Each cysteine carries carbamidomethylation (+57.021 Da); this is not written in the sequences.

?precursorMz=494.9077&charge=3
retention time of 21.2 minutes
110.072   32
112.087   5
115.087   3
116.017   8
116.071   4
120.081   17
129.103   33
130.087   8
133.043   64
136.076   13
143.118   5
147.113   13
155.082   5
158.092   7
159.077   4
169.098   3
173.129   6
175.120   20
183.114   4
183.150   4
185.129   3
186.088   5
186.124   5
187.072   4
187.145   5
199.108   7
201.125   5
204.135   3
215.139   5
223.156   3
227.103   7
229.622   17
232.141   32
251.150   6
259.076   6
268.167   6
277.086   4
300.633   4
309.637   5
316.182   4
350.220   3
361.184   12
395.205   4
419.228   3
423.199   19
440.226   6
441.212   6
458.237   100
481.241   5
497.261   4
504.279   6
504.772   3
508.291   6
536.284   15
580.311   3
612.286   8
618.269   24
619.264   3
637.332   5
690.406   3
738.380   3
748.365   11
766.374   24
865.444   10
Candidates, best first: unassigned
Observed mass: 1481.701 Da

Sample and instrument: Digestion was done with trypsin. What were the spectra measured on? Q Exactive HF.